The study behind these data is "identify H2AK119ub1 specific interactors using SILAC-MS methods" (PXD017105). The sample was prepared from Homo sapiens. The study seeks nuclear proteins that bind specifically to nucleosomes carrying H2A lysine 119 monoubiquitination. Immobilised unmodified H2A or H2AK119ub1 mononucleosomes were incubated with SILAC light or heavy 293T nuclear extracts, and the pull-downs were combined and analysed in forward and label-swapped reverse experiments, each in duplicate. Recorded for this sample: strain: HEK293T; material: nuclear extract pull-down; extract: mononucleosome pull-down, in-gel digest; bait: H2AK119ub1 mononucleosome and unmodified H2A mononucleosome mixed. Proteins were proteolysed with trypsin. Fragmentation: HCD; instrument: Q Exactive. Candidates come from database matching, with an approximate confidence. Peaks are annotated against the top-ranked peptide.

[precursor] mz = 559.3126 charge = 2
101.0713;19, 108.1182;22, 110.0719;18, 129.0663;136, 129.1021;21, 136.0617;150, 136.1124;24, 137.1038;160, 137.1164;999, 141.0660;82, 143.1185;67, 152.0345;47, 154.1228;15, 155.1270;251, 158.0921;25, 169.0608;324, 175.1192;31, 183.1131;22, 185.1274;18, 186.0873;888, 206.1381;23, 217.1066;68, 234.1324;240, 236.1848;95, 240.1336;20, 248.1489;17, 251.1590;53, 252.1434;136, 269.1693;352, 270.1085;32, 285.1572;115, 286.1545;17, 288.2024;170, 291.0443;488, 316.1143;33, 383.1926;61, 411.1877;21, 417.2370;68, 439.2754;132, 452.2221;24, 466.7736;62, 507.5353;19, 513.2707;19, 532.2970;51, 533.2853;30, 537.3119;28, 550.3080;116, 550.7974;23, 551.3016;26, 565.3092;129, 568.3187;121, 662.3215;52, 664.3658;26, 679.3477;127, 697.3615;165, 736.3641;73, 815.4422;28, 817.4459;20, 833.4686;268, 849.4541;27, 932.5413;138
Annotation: 155.1270 (y1 +K(+8)), 269.1693 (y2 +N), 439.2754 (y4 +GI), 568.3187 (y5 +E), 697.3615 (y6 +E), 833.4686 (y7 +K(+8)), 417.2370 (y7++), 932.5413 (y8 +V), 466.7736 (y8++), 186.0873 (b2 +GQ), 285.1572 (b3 +V), 550.3080 (b5 +K(+8)E), 679.3477 (b6 +E), 736.3641 (b7 +G), 849.4541 (b8 +I), 137.1164 (y1-H2O), 251.1590 (y2-H2O), 252.1434 (y2-NH3), 169.0608 (b2-NH3), 532.2970 (b5-H2O), 533.2853 (b5-NH3), 662.3215 (b6-NH3), 158.0921 (a2), 550.7974 (prec-NH3++), 236.1848 (VK(+8) internal), 316.1143 (EEG internal), 452.2221 (K(+8)EEG internal), 101.0713 (Q immonium), 551.3016 (prec-NH3++ iso1)
Top hit: GQVK(+8)EEGINK(+8) [99%]
PTMs: a heavy SILAC label on K4 and a heavy SILAC label on K10
Bond coverage: 8 of 9
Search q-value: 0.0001
From protein: Poly [ADP-ribose] polymerase 1 (PARP1, P09874)